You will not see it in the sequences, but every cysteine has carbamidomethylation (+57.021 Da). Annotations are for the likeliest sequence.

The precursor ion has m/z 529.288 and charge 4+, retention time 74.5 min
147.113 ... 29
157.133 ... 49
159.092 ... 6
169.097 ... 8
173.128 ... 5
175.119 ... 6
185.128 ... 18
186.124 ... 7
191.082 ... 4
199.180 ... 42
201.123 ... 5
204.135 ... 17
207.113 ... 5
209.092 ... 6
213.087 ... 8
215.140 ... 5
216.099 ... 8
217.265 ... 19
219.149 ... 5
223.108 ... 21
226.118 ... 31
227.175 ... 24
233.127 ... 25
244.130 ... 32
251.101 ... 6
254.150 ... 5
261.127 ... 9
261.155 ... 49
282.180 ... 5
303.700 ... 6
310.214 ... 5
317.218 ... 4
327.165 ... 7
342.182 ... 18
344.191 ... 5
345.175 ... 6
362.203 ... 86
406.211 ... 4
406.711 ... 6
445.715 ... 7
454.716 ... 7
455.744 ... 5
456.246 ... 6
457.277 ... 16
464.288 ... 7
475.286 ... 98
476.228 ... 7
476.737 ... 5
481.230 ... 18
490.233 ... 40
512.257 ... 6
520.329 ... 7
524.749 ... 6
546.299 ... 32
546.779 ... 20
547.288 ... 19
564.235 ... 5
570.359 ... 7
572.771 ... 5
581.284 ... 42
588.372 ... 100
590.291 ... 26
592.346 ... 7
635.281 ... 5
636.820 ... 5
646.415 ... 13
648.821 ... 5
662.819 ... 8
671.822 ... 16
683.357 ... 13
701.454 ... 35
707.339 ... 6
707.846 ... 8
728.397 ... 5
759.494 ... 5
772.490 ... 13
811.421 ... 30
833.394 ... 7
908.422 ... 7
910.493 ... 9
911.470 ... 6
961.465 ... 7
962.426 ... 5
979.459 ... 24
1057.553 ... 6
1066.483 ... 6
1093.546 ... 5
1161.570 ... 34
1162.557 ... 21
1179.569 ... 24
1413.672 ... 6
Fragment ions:
147.11 → y1 +K
261.16 → y2 +N
362.20 → y3 +T
475.29 → y4 +L
588.37 → y5 +L
701.45 → y6 +L
772.49 → y7 +A
908.42 → b7
454.72 → b7^2
979.46 → b8 +A
490.23 → b8^2
546.78 → b9^2 +L
1179.57 → b10 +S
590.29 → b10^2
671.82 → b11^2 +Y
1413.67 → b12 +A
707.34 → b12^2
547.29 → b14^3 +LL
244.13 → y2-NH3
344.19 → y3-H2O
345.18 → y3-NH3
457.28 → y4-H2O
570.36 → y5-H2O
512.26 → b4-H2O
445.72 → b7-H2O^2
962.43 → b8-NH3
481.23 → b8-H2O^2
1161.57 → b10-H2O
1162.56 → b10-NH3
581.28 → b10-H2O^2
662.82 → b11-H2O^2
811.42 → b14-H2O^2
157.13 → internal AL-CO
173.13 → internal LS-CO
185.13 → internal AL
199.18 → internal LL-CO
201.12 → internal LS
215.14 → internal LT
216.10 → internal NT
223.11 → internal SY-CO
227.18 → internal LL
251.10 → internal SY
707.85 → b12^2 13C
Likeliest peptide: KYTHYNTALSYALLLTNK
P(correct): 0.99
Mods: none
Elemental formula: C98H152N24O28
Theoretical neutral mass: 2113.1208 Da
Share of listed intensity explained: 72%
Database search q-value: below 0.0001

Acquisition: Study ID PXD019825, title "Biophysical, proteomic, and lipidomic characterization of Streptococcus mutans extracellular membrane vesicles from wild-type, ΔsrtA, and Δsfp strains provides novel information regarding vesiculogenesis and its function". Source species: Streptococcus mutans serotype C. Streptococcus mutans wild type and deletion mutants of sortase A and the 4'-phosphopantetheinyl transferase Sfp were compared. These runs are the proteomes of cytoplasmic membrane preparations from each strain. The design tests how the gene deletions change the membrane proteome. Sample details: material: cytoplasmic membrane; medium: Terleckyj defined medium; genotype: sfp deletion. The peptides result from digestion with trypsin. Instrument: Q Exactive HF.